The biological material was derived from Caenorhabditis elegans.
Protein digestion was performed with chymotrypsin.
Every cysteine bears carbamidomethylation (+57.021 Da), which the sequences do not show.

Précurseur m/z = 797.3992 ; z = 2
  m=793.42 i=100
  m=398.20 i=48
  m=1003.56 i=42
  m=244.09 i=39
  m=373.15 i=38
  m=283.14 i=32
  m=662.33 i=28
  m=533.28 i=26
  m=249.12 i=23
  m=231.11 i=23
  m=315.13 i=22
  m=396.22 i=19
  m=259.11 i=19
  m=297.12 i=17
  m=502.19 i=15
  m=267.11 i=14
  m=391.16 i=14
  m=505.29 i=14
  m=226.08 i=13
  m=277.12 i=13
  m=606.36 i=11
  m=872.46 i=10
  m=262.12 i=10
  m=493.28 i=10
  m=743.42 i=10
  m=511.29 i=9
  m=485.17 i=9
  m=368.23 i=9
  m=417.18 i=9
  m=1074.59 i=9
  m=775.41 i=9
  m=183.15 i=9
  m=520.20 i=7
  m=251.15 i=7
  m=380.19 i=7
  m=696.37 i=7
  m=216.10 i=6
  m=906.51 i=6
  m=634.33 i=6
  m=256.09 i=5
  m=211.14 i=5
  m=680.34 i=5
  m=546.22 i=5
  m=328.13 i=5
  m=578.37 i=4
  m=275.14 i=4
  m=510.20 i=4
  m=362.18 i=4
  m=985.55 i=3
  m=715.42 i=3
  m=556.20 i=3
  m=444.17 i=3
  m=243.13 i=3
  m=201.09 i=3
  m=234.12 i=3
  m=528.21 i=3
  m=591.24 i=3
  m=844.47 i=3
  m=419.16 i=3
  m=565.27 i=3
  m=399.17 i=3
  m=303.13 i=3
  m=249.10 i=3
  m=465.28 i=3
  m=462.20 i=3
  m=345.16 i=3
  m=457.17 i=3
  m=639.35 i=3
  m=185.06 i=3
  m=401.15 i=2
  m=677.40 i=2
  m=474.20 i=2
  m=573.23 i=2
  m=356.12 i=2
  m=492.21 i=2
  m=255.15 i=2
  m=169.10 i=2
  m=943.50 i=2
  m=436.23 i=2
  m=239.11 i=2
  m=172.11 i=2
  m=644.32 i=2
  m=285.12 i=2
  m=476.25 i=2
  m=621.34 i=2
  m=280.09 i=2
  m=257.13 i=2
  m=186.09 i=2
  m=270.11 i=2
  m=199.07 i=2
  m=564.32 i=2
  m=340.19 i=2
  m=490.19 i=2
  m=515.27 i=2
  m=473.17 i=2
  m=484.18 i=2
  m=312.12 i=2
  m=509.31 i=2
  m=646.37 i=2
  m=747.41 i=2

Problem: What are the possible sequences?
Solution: EFNEAPLPGQIHEL (confidence 99%)

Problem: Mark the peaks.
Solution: [(793.42, "y7"), (398.20, "y3"), (1003.56, "y9"), (244.09, "int(NE)"), (373.15, "b3-H2O"), (283.14, "int(PGQ)"), (662.33, "int(PGQIHE)"), (533.28, "int(PGQIH)"), (249.12, "a2"), (315.13, "int(NEA)"), (396.22, "int(LPGQ)"), (259.11, "b2-H2O"), (297.12, "int(NEA-H2O)"), (502.19, "b4-H2O"), (267.11, "int(HE)"), (391.16, "b3"), (226.08, "int(NE-H2O)"), (277.12, "b2"), (606.36, "int(PLPGQI)"), (262.12, "int(FN)"), (493.28, "y4-H2O"), (511.29, "y4"), (1074.59, "y10"), (775.41, "y7-H2O"), (183.15, "int(PL-CO)"), (520.20, "b4"), (251.15, "int(IH)"), (380.19, "y3-H2O"), (696.37, "y6"), (216.10, "int(NE-CO)"), (906.51, "y8"), (211.14, "int(PL)"), (985.55, "y9-H2O"), (243.13, "y2-H2O"), (201.09, "int(EA)"), (234.12, "int(FN-CO)"), (591.24, "b5"), (249.10, "int(HE-H2O)"), (462.20, "int(FNEA)"), (639.35, "y5"), (573.23, "b5-H2O"), (492.21, "a4"), (169.10, "int(AP)"), (436.23, "int(GQIH)"), (239.11, "int(HE-CO)"), (621.34, "y5-H2O")]

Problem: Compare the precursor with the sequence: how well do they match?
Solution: The mass error is +0.2 ppm, as the calculated m/z is 797.3990.

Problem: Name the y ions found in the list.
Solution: y3, y4, y5, y6, y7, y8, y9 and y10.

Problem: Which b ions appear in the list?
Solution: b2, b3, b4 and b5.

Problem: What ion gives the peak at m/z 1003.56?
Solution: m/z 1003.56 is assigned as y9, that is, the last 9 residues (PLPGQIHEL), charge 1+.